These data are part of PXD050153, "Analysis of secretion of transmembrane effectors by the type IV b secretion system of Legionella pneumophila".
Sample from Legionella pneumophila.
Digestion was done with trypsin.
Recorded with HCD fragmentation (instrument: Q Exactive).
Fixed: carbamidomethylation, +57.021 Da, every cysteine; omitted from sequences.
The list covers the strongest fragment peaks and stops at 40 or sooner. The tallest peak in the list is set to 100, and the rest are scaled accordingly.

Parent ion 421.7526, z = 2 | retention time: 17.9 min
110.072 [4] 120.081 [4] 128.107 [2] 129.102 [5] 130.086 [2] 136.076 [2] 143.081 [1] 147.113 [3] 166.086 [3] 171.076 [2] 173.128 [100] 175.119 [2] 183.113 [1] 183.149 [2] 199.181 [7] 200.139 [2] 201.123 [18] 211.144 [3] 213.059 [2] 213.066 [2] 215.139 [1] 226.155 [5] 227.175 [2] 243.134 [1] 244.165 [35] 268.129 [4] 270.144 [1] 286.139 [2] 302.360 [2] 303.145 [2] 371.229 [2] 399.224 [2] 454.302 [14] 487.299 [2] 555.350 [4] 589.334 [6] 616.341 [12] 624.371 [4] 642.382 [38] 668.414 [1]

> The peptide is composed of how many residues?
A total of 8 residues.

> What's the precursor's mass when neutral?
The neutral mass is 841.491 Da, from (m/z − 1.00728) × 2.

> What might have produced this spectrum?
SLSTPLPK, near certain, 99%

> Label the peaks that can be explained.
y1-H2O at 129.10, y1-NH3 at 130.09, y1 at 147.11, a2 at 173.13, b2-H2O at 183.11, int PL-CO at 183.15, b2 at 201.12, int PL at 211.14, y2-H2O at 226.16, y2 at 244.17, int STP-H2O at 268.13, b3-H2O at 270.14, int STP at 286.14, int LSTP at 399.22, y4 at 454.30, y5 at 555.35, y6-H2O at 624.37, y6 at 642.38

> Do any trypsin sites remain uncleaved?
Zero.

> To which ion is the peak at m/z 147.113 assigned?
That peak, m/z 147.113, is y1: the last residue (K), charge 1+.